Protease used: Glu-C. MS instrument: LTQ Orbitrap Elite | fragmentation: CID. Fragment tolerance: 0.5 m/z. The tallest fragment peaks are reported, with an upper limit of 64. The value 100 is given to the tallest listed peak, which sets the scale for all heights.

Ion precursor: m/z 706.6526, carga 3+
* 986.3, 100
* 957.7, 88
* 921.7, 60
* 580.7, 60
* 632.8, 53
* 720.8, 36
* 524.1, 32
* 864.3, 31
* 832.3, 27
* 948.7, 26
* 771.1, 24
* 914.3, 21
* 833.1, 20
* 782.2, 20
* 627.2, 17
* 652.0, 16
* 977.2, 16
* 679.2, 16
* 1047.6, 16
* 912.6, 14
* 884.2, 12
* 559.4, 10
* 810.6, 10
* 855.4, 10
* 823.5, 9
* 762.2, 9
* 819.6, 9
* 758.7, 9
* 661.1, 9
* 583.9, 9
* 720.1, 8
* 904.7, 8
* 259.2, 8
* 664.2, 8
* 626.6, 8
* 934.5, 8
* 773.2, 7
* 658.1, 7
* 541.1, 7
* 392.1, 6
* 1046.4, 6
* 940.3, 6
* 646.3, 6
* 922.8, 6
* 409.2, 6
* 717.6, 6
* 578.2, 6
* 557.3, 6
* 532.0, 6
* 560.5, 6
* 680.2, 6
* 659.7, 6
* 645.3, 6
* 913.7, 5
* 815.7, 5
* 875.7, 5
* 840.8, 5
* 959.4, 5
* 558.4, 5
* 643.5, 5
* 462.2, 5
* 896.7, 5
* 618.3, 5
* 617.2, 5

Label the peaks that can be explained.
  392.1 y3
  578.2 y4
  679.2 y5
  717.6 y12++
  782.2 y13++
  832.3 y14++
  914.3 y15++
  957.7 y16++
  720.8 b13++
  771.1 b14++
  864.3 b15++
  921.7 b16++
  986.3 b17++
  259.2 y2-H2O
  959.4 y8-H2O
  823.5 y14-H2O++
  912.6 b16-H2O++
  977.2 b17-H2O++ or y8
  680.2 y5 isotope

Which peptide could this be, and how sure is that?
{"GFSYTEANRDKGITWDEE": 0.99}